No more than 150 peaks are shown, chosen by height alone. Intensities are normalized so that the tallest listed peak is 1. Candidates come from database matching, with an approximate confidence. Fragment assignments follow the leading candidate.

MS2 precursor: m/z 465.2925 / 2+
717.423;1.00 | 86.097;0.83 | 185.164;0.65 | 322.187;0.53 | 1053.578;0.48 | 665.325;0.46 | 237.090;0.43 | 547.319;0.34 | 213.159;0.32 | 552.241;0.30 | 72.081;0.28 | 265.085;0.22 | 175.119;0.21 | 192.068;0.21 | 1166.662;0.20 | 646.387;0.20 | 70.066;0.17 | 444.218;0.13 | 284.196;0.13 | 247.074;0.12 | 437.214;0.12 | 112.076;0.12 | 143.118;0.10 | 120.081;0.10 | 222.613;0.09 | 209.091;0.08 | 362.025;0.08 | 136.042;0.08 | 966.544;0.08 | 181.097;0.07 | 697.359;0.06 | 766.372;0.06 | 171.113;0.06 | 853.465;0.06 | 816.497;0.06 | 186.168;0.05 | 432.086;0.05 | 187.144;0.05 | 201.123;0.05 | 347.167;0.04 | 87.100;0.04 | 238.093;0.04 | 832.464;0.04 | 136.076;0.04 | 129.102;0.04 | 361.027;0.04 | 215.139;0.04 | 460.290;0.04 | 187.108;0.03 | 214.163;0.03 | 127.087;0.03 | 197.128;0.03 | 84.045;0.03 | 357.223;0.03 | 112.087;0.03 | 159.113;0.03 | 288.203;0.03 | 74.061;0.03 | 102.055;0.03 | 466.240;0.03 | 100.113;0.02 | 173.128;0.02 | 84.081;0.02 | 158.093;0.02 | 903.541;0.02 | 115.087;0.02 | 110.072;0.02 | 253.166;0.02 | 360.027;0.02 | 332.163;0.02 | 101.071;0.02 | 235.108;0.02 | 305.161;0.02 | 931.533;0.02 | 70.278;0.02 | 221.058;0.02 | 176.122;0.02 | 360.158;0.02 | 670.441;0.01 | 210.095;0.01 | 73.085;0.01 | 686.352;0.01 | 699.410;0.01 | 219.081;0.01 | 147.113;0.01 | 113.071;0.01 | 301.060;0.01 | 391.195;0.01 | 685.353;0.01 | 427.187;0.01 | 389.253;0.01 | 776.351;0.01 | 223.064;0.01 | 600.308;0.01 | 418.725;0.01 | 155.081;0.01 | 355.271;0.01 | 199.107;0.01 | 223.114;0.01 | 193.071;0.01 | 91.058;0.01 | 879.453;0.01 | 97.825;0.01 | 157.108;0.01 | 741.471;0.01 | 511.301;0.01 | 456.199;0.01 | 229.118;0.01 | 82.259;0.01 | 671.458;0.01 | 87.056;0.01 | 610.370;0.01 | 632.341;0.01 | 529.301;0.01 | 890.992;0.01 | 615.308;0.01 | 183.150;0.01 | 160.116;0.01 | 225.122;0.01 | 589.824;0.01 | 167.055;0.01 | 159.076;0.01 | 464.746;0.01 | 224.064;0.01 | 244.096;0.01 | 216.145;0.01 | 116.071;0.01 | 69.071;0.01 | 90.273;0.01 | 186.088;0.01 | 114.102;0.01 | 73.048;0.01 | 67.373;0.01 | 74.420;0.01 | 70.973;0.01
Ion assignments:
- y1 +R, 175.12
- y2 +L, 288.20
- y3 +T, 389.25
- y4 +A, 460.29
- y5 +S, 547.32
- y6 +V, 646.39
- y7 +A, 717.42
- y8 +V, 816.50
- b2 +LV, 213.16
- b3 +A, 284.20
- y1-H2O, 157.11
- y1-NH3, 158.09
- y7-H2O, 699.41
- a2, 185.16
- internal-VA-CO, 143.12
- internal-SA, 159.08
- internal-VS-CO, 159.11
- internal-VA, 171.11
- internal-VS, 187.11
- internal-TL-CO, 187.14
- internal-TL-H2O, 197.13
- internal-TL, 215.14
- Imm-V, 72.08
- Imm-T, 74.06
- Imm-L/I, 86.10
- Imm-R-NH3, 112.09
- Imm-V 13C, 73.09
- Imm-L/I 13C, 87.10
- internal-VS-CO 13C, 160.12
- y1 13C, 176.12
- a2 13C, 186.17
- b2 13C, 214.16
- internal-TL 13C, 216.15
Best match: LVAVSATLR - 0.99
Modified residues: none
Molecular formula: C41H76N12O12
Intensity explained: 46%
Backbone bonds with an ion: 8 of 8
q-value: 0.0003
Protein match: N-succinylglutamate 5-semialdehyde dehydrogenase (astD, O50174)
Taxon: Pseudomonas aeruginosa
Residues the ladder does not order: none

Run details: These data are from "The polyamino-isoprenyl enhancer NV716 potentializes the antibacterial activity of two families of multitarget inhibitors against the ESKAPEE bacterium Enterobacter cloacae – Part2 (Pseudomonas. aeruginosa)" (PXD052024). Derived from Pseudomonas aeruginosa BWHPSA046. Proteolysis: trypsin. The spectra were recorded on Q Exactive Plus. Processing: isotope clusters collapsed and converted to charge 1; other peaks left as measured.